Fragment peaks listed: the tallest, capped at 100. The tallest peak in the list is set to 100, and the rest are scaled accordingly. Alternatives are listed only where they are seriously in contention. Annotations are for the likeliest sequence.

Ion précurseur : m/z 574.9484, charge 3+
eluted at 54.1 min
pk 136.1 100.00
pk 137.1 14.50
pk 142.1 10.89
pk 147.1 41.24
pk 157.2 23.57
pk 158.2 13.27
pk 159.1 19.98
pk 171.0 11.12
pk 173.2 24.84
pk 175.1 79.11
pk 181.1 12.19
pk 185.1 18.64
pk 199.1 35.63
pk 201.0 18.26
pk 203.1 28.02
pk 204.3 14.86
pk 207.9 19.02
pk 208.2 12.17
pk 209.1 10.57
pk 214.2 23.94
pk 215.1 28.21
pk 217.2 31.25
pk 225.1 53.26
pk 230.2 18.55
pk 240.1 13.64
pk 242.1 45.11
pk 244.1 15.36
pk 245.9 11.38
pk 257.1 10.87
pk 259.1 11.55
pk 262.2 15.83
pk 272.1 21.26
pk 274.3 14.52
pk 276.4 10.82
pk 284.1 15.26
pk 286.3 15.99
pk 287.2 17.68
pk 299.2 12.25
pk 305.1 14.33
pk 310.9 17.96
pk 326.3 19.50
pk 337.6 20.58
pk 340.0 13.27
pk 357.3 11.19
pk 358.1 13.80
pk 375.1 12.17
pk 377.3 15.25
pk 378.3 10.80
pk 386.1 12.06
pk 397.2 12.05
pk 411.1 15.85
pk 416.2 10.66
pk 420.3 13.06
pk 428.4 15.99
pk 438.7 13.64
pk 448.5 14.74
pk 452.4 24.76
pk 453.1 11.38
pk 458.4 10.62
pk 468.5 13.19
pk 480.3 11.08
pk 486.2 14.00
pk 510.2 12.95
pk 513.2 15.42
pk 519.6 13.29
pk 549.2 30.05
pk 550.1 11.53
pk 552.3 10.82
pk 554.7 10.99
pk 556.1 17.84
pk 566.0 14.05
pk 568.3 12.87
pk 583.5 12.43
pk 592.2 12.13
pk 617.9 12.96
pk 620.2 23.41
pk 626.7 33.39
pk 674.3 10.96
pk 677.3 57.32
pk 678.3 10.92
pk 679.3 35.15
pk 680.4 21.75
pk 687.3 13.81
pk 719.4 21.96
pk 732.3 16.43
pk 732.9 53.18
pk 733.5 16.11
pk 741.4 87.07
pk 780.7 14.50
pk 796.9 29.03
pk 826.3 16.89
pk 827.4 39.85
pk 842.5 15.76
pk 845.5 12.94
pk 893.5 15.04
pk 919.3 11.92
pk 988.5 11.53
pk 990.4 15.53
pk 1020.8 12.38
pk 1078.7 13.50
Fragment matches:
157.2	y1-18
175.1	y1
214.2	a2
225.1	b2-17
242.1	b2
519.6	y8(2+)
554.7	y9(2+)
583.5	y10(2+)
626.7	y11(2+)
674.3	y5
677.3	y12(2+)
741.4	y13(2+)
Matches:
  LQQTSGATFDLDRDR (99%)
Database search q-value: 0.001 | Protein's organism: Prymnesium parvum | Measured neutral mass: 1721.823 Da

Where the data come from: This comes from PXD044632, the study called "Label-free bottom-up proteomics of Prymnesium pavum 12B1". Taxon: Prymnesium parvum. Recorded for this sample: strain: 12B1; material: lyophilized cell pellet; extract: tryptic peptides (urea/SDS lysate). Enzyme used for proteolysis: trypsin. Instrument and fragmentation method: Orbitrap Fusion, HCD. Low-resolution MS/MS; allow 0.5 m/z on fragment masses.